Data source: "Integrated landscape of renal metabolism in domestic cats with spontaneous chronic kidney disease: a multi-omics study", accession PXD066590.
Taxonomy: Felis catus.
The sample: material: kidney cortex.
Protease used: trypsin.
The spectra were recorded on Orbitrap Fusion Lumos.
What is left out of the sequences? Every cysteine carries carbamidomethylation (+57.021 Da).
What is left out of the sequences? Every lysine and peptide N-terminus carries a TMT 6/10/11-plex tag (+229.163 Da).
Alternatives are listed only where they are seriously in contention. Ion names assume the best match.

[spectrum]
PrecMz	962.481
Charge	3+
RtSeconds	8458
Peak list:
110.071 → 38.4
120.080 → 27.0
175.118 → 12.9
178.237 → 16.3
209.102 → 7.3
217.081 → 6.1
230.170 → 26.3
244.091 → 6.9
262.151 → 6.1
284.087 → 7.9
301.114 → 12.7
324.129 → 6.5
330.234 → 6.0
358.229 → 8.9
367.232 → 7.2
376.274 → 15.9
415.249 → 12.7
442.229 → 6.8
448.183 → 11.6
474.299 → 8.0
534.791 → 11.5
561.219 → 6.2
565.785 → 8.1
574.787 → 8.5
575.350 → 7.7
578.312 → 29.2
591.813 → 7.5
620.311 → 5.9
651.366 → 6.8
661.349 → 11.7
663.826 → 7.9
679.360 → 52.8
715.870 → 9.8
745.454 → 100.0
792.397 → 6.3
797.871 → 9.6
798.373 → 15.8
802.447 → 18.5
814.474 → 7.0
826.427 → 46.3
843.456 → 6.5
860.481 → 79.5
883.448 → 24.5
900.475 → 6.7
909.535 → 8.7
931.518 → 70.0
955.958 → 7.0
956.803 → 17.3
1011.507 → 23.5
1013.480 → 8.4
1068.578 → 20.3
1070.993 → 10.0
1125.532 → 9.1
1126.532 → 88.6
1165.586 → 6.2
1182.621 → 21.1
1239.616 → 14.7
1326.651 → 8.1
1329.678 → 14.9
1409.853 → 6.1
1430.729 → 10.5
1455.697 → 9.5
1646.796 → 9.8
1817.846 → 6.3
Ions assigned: 745.45 (y7), 1126.53 (b9), 860.48 (y8), 931.52 (y9), 679.36 (b5), 826.43 (b6), 110.07 (imm. H), 578.31 (b4), 120.08 (imm. F), 230.17 (intact tag), 883.45 (b7), 1011.51 (b8), 1182.62 (y11), 1068.58 (y10), 956.80 (prec-NH3+++), 1329.68 (y12), 1239.62 (b10), 175.12 (y1), 301.11 (int. GQD), 415.25 (b3), 661.35 (b5-H2O), 448.18 (int. FGQD), 534.79 (y10++), 1430.73 (y13), 1070.99 (b18++), 715.87 (y13++), 1646.80 (y15), 1455.70 (b12), 358.23 (b2), 1013.48 (b17++), 1326.65 (b11), 474.30 (y4), 575.35 (y5), 591.81 (y11++), 209.10 (int. HA), 244.09 (int. QD), 651.37 (a5), 324.13 (int. HAN[+0.9840]), 843.46 (y8-NH3), 1817.85 (b15), 1165.59 (y11-NH3), 262.15 (y2), 217.08 (int. SE), 330.23 (a2)
Proposed peptide: GAGYTFGQDISETFNHAN[+0.9840]GLTLVSR (near certain)
Elemental formula: C124[13C]4H194N33[15N]O42; Calculated monoisotopic mass: 2884.4194 Da